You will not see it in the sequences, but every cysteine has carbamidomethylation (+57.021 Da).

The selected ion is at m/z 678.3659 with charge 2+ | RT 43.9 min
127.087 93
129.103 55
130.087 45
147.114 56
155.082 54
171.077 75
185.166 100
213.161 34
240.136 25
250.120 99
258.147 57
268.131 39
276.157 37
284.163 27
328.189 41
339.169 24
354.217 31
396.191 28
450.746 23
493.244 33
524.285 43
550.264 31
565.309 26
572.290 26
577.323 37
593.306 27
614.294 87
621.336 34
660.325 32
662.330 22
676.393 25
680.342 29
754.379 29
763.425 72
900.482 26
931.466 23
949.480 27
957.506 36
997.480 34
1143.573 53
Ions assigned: 147.114 (y1 +K), 276.157 (y2 +E), 577.323 (y5 +STL), 676.393 (y6 +V), 763.425 (y7 +S), 900.482 (y8 +H), 450.746 (y8^2), 957.506 (y9 +G), 1143.573 (y11 +DA), 572.290 (y11^2), 213.161 (b2 +VL), 328.189 (b3 +D), 593.306 (b6 +AGH), 680.342 (b7 +S), 129.103 (y1-H2O), 130.087 (y1-NH3), 258.147 (y2-H2O), 662.330 (b7-H2O), 949.480 (b10-H2O), 185.166 (a2), 565.309 (a6)
Possible peptides:
  VLDAGHSVSTLEK (0.99)
Modified residues: none
Formula: C58H98N16O21
Calculated monoisotopic mass: 1354.7092 Da
Error: +5.9 ppm
Intensity explained: 50%
Bonds covered: 9 of 12
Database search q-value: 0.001
Protein: Laminin subunit alpha-5 (LAMA5, O15230)
Position in protein: 2676-2688
Protein's organism: Homo sapiens
Precursor neutral mass: 1354.717 Da
Termini: one end was not made by the enzyme
Order taken from the database: V1-L2, S9-L11

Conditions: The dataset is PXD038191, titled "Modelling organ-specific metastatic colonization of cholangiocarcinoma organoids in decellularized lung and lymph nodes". The biological source of the sample is Homo sapiens. Decellularized scaffolds homogenized, reduced, alkylated, PNGase F and trypsin digested, C18 stage-tip desalted; nanoLC 90 min gradient, Orbitrap Fusion Lumos, HCD data-dependent acquisition, label-free. Experimental condition: material: decellularized lung tissue. Proteins were cut into peptides with trypsin. Precursors were fragmented using HCD; instrument: Orbitrap Fusion Lumos.